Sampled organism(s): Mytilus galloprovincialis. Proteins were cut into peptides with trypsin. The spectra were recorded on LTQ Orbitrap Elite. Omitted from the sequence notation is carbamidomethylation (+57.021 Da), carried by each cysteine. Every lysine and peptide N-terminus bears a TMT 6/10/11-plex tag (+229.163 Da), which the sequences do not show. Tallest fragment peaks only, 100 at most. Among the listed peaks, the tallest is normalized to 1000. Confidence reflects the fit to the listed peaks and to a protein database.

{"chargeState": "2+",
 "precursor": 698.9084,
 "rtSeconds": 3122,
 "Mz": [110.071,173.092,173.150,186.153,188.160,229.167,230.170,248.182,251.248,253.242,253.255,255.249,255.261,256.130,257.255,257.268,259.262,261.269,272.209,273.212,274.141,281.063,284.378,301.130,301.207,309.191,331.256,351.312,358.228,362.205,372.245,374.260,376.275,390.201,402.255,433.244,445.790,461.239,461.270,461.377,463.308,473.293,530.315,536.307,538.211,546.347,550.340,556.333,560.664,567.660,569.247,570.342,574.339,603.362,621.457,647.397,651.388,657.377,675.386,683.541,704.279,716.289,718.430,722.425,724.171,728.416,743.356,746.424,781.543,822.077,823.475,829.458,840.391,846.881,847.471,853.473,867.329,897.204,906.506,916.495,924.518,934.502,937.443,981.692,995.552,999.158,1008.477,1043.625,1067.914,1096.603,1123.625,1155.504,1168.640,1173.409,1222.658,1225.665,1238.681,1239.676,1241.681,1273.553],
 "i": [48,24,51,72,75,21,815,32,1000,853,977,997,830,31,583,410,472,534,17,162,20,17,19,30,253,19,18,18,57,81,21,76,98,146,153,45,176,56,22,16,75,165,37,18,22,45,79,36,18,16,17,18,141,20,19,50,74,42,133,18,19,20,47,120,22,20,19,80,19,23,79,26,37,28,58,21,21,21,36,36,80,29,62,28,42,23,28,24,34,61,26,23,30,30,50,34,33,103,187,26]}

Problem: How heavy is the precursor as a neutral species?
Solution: 1395.802 Da, i.e. (m/z − 1.00728) × 2.

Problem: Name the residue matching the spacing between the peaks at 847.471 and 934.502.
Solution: The residue mass of serine (S) is 87.032, which matches the gap of 87.031.

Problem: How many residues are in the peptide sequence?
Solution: Residues: 10.

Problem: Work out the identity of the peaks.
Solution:
m/z 376.275: y1
m/z 463.308: y2
m/z 550.340: y3
m/z 651.388: y4
m/z 722.425: y5
m/z 823.475: y6
m/z 924.518: y7
m/z 995.552: y8
m/z 1096.603: y9
m/z 301.207: b1
m/z 402.255: b2
m/z 473.293: b3
m/z 574.339: b4
m/z 675.386: b5
m/z 746.424: b6
m/z 847.471: b7
m/z 934.502: b8
m/z 906.506: y7-18
m/z 556.333: b4-18
m/z 657.377: b5-18
m/z 728.416: b6-18
m/z 829.458: b7-18
m/z 916.495: b8-18
m/z 273.212: a1
m/z 374.260: a2
m/z 546.347: a4
m/z 718.430: a6
m/z 230.170: intact tag

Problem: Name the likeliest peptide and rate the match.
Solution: ATATTATSSK
Confidence: near certain

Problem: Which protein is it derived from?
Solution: Inositol 1,4,5-trisphosphate receptor (MGAL_10B034685, A0A8B6FUU9), residues 211 to 220.

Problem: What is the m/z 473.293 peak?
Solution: That peak, m/z 473.293, is b3: the first 3 residues (ATA), charge 1+.

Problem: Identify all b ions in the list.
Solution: b1, b2, b3, b4, b5, b6, b7 and b8.